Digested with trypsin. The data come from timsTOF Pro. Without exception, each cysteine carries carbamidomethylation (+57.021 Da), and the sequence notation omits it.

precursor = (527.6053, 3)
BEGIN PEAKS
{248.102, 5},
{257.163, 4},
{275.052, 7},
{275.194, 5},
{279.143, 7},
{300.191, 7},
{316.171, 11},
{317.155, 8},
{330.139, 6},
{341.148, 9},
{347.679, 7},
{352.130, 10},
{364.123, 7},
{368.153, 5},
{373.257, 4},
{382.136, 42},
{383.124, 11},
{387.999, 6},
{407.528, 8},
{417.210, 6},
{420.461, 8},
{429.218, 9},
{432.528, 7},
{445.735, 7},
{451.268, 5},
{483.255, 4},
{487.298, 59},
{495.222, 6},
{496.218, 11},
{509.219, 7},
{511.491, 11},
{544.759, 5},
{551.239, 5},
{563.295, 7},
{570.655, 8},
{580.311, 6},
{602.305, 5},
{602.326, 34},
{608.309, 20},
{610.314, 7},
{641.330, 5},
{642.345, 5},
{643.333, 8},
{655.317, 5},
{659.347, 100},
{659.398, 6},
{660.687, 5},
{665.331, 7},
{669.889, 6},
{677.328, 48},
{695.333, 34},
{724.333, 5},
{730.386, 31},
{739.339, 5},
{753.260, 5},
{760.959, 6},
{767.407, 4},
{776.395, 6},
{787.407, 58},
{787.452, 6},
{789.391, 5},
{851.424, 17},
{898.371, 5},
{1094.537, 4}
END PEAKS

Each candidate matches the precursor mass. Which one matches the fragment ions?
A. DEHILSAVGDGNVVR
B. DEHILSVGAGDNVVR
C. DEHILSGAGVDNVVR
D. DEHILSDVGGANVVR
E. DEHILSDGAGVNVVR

It's B: DEHILSVGAGDNVVR. The number of matched b and y ions is 7 for A, 11 for B, 7 for C, 6 for D and 6 for E.

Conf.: near certain, 99%
Fragment ions:
m/z 257.163: y2-NH3
m/z 300.191: internal LSV
m/z 364.123: b3-H2O
m/z 373.257: y3
m/z 382.136: b3
m/z 417.210: b8-H2O++
m/z 451.268: internal HILS
m/z 487.298: y4
m/z 495.222: b4
m/z 580.311: a5
m/z 602.326: y5
m/z 608.309: b5
m/z 641.330: y6-H2O
m/z 659.347: y6
m/z 677.328: b6-H2O
m/z 695.333: b6
m/z 730.386: y7
m/z 776.395: b7-H2O
m/z 787.407: y8
m/z 851.424: b8